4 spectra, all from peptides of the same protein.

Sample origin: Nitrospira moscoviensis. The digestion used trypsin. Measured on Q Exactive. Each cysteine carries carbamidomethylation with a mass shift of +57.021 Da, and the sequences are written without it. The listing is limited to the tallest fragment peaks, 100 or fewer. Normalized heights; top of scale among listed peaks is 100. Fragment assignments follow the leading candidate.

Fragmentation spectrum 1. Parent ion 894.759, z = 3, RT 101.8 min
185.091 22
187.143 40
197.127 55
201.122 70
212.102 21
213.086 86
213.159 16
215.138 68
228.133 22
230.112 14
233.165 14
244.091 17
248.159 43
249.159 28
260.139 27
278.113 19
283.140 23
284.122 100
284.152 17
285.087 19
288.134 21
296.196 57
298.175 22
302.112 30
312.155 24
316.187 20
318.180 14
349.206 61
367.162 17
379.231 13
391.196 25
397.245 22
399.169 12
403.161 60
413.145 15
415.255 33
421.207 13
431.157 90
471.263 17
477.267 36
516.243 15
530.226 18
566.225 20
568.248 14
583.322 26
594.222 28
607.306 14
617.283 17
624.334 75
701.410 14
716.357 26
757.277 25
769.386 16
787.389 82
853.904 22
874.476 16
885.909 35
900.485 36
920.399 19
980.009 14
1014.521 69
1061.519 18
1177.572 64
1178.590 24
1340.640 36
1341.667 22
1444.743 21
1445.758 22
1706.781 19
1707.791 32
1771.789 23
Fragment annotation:
201.122 b2+
248.159 y2+
284.122 int PDA
296.196 b3-H2O+
298.175 int TIT-H2O
312.155 int DPV
316.187 int TIT
349.206 y3+
391.196 int YNL
397.245 b4-H2O+
403.161 int TWD
415.255 b4+
431.157 int PDAM[+15.9949]
477.267 y4+
516.243 int ITWD
583.322 b5-H2O+
594.222 int PDAM[+15.9949]Y
607.306 y5-NH3+
624.334 y5+
716.357 b6+
757.277 int PDAM[+15.9949]YY
769.386 y6-H2O+
787.389 y6+
853.904 y14-CH4SO++
885.909 y14++
900.485 y7+
1014.521 y8+
1177.572 y9+
1340.640 y10+
Putative IDs:
  VTITWDPVPDAM[+15.9949]YYNLYFQTTK (very high, 99%)

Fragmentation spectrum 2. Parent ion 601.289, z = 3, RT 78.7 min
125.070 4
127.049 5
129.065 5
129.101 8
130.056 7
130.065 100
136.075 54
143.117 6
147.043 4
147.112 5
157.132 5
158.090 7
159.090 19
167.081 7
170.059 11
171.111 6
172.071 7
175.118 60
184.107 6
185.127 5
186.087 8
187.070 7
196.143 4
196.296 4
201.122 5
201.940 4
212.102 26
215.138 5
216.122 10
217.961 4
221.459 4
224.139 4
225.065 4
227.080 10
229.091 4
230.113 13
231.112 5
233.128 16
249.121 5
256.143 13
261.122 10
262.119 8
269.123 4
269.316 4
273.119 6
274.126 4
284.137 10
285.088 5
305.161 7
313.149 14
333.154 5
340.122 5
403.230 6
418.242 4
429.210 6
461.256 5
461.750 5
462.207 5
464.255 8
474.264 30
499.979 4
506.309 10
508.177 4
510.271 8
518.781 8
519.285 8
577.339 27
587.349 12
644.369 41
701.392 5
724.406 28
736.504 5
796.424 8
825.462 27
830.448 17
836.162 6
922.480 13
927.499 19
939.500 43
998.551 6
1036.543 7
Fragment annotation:
158.090 y1-NH3+
159.090 imm W
172.071 b2+
175.118 y1+
229.091 b3+
273.119 y2-NH3+
333.154 int GQF
340.122 b4-H2O+
403.230 y3+
464.255 y8++
474.264 y4+
587.349 y5+
644.369 y6+
830.448 y7+
927.499 y8+
Putative IDs:
  GNGEGQFNAPWGIAIDR (very high, 99%)
Probable co-eluting peptide: YPNTFAALFR, 2+, precursor 600.31. Ions: b2+ 261.122, y4+ 506.309, y5+ 577.339, y6+ 724.406, y7+ 825.462, y8+ 939.500

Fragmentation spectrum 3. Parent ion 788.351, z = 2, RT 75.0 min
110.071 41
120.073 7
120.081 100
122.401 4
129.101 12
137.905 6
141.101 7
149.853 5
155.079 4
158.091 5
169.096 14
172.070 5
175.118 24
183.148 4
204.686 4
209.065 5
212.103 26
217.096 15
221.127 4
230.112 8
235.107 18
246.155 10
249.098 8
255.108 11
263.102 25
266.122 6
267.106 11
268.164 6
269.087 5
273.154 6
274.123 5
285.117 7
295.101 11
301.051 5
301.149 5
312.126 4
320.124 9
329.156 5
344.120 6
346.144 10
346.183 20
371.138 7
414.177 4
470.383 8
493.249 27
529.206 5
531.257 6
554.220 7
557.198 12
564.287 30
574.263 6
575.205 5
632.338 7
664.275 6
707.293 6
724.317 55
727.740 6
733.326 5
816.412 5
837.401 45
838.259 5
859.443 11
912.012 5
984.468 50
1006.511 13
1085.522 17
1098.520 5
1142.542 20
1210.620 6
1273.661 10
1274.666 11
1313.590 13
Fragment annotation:
120.081 imm F
158.091 y1-NH3+
172.070 int GN
175.118 y1+
235.107 a2+
263.102 b2+
274.123 int LC
320.124 b3+
329.156 y3-NH3+
344.120 int DGNG
346.183 y3+
493.249 y4+
564.287 y5+
575.205 b6-NH3+
707.293 y6-NH3+
724.317 y6+
837.401 y7+
984.468 y8+
1085.522 y9+
1142.542 y10+
1313.590 y12+
Putative IDs:
  FDGNGTFLCAFGNR (very high, 99%)

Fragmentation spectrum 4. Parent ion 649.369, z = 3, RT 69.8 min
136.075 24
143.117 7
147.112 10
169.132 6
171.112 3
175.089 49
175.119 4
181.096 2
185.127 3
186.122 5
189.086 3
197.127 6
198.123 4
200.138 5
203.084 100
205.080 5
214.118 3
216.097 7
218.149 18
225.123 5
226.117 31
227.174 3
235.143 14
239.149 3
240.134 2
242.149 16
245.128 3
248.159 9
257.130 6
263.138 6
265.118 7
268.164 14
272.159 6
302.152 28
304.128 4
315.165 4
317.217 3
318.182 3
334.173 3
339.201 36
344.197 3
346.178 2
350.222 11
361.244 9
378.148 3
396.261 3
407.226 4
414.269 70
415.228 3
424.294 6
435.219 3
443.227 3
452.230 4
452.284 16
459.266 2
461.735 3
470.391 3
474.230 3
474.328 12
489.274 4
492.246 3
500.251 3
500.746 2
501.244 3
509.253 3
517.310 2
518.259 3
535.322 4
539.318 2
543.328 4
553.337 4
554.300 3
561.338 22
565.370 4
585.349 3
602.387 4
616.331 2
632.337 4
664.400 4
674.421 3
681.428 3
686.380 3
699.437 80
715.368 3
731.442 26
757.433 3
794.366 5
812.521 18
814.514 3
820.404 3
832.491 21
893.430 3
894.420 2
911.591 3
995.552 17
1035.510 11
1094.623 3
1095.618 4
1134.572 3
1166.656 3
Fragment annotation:
147.112 y1+
225.123 b2-NH3+
242.149 b2+
248.159 y2+
315.165 int TNV
339.201 int LPQ
350.222 y6++
361.244 y3+
452.230 b8-H2O++
452.284 int LPQL
474.328 y4+
492.246 int KFDT
509.253 b9-H2O++
517.310 b4+
518.259 b9++
602.387 y5+
632.337 b5+
681.428 y6-H2O+
699.437 y6+
715.368 b6-H2O+
812.521 y7+
911.591 y8+
1035.510 b9+
1134.572 b10+
Putative IDs:
  IQKFDTSTNVLPQLLTK (very high, 99%)
Probable co-eluting peptide: MAVYTGIFPVAK, 2+, precursor 648.85. Ions: b2+ 203.084, y2+ 218.149, b3+ 302.152, y3+ 317.217, y4+ 414.269, y5+ 561.338, y6+ 674.421, y7+ 731.442, y8+ 832.491, y9+ 995.552, y10+ 1094.623

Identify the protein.
Putative NHL repeat protein (NITMOv2_1342, A0A0K2G9Z7).

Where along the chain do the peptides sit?
VTITWDPVPDAMYYNLYFQTTK (55-76), FDGNGTFLCAFGNR (390-403), GNGEGQFNAPWGIAIDR (770-786), IQKFDTSTNVLPQLLTK (849-865).

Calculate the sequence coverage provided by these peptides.
Residue count: 70 covered of 989 total (7%).